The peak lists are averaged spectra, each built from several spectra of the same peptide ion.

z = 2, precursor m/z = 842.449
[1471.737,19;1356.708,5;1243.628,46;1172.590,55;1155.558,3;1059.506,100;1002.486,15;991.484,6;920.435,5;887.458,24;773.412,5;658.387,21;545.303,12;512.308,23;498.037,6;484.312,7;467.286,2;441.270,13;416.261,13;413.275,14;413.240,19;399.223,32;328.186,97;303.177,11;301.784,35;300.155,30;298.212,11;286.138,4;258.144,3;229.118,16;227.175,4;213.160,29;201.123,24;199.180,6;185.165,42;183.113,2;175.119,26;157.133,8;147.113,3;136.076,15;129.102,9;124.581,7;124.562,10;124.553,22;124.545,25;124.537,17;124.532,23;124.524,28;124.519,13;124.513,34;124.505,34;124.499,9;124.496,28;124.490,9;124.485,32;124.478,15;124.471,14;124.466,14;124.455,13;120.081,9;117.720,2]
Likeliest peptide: IVDIALGDNDIEIQR
Match probability: 0.99
Elemental formula: C72H122N20O26 | Monoisotopic mass: 1682.8839 Da | Cleavages seen: 13 of 14 | Source protein: Periplasmic protein TorT (torT, P38683)
Annotation:
y1	175.119
a2	185.165
DI-CO internal	201.123
b2	213.160
DI internal	229.118
LGD internal	286.138
IAL internal	298.212
DIA internal	300.155
y2	303.177
b3	328.186
VDIA internal	399.223
DIAL internal	413.240
a4	413.275
y3	416.261
b4	441.270
a5	484.312
b5	512.308
y4	545.303
y5	658.387
y6	773.412
y7	887.458
y8	1002.486
y9	1059.506
y10-NH3	1155.558
y10	1172.590
y11	1243.628
y12	1356.708
y13	1471.737

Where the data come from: The material is from Escherichia coli. Fragmented using HCD.